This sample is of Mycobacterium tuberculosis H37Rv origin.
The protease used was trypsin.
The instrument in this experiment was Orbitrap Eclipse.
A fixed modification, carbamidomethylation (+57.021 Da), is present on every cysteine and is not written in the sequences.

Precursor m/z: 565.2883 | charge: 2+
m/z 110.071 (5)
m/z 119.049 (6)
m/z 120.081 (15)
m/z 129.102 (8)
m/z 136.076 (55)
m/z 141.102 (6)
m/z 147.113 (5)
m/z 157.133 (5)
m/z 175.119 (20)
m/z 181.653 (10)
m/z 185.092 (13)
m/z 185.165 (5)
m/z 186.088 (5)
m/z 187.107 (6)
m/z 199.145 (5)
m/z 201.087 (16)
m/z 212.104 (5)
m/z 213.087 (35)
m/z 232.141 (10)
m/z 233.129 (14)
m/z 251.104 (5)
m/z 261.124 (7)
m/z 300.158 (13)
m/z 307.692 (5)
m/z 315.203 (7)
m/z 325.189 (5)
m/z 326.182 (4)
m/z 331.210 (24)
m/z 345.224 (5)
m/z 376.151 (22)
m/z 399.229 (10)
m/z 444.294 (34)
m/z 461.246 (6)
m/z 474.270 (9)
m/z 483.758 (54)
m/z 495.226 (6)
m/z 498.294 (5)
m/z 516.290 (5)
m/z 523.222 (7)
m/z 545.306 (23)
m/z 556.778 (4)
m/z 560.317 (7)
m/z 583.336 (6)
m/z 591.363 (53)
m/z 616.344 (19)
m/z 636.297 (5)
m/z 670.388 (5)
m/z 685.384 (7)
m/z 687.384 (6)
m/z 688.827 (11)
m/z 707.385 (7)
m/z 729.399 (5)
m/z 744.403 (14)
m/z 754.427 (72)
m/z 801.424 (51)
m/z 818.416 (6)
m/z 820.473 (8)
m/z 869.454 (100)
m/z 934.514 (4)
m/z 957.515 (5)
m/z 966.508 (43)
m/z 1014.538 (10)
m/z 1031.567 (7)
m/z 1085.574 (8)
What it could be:
1) YPDYFIVGR (prob. 0.99)
Formula: C55H76N12O14 | Theoretical neutral mass: 1128.5604 Da | Share of listed intensity explained: 60% | Protein: UPF0336 protein Rv0637 (Rv0637, P9WFJ9) | Measured neutral mass: 1128.562 Da
Explained peaks: y7 (869.454) | y6 (754.427) | imm. Y (136.076) | y8++ (483.758) | y5 (591.363) | y8 (966.508) | int PD (213.087) | y4 (444.294) | y3 (331.210) | b3 (376.151) | y1 (175.119) | imm. F (120.081) | a2 (233.129) | int PD-CO (185.092) | y2 (232.141) | b2 (261.124) | int PDYF (523.222) | precursor-NH3++ (556.778)
Another precursor seems to contribute: AEVVVIAGGVGGAAAEAVR (3+, m/z 565.99): b2 (201.087) | b3 (300.158) | y3 (345.224) | y4 (474.270) | b5 (498.294) | y5 (545.306) | y6 (616.344) | y7 (687.384) | y8 (744.403) | y9 (801.424) | y11 (957.515) | y12 (1014.538) | y13 (1085.574)